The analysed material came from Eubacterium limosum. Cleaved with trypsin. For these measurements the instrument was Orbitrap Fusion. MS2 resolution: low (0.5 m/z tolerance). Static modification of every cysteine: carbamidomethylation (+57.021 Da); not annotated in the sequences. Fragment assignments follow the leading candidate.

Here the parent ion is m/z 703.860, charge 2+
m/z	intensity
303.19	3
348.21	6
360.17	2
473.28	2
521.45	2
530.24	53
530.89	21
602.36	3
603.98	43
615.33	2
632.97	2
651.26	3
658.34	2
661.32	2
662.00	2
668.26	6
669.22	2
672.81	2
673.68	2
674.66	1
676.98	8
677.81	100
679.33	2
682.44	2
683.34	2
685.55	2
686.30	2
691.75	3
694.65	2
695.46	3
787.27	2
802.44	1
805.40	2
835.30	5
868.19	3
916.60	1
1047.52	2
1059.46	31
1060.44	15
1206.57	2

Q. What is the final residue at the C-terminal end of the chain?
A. R, that is, arginine.

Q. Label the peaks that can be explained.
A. 360.17 is y3, 473.28 is y4, 602.36 is y5, 1059.46 is y9, 530.24 is y9++, 603.98 is y10++, 348.21 is b3, 805.40 is b7, 1047.52 is b9, 651.26 is y11-H2O++, 787.27 is b7-H2O, 1060.44 is y9 M+1

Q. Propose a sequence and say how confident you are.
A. SLFPCSIELANR [confident, 99%]

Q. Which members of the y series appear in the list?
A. y3, y4, y5, y9 and y10.

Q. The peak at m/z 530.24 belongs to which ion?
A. The identity of the m/z 530.24 peak is y9++: the last 9 residues (PCSIELANR), charge 2+.